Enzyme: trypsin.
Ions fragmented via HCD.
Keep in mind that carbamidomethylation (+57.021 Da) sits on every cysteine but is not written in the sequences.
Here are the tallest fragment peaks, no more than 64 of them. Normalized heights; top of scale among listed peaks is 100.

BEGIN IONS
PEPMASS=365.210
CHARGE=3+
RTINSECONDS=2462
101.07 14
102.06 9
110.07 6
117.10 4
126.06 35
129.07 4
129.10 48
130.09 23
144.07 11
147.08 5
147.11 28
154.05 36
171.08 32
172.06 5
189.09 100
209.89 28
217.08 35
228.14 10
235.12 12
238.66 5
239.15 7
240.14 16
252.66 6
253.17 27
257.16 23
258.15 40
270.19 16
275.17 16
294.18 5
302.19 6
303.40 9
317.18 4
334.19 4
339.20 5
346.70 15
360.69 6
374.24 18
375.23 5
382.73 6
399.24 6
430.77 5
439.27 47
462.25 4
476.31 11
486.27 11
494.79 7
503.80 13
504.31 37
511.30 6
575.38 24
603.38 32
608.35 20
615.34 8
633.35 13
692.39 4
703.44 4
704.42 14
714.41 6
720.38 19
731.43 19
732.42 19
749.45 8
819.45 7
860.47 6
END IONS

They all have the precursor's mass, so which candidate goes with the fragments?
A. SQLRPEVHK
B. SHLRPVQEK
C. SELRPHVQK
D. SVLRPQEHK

SELRPHVQK, listed as C. b and y ions matched in the spectrum: 2 for A, 2 for B, 13 for C and 2 for D.

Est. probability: 99%
Peaks accounted for:
y1 147.11
y2 275.17
y3 374.24
y4 511.30
y5 608.35
y6++ 382.73
y7++ 439.27
y8++ 503.80
b2 217.08
b4 486.27
b6 720.38
b6++ 360.69
b7 819.45
y1-H2O 129.10
y1-NH3 130.09
y2-H2O 257.16
y2-NH3 258.15
y8-H2O++ 494.79
a2 189.09
a6 692.39
int(VQ) 228.14
int(PH) 235.12
int(LR) 270.19
int(PHV) 334.19
int(ELR) 399.24
int(PHVQ) 462.25
int(LRPH) 504.31
imm. Q 101.07
imm. E 102.06
imm. H 110.07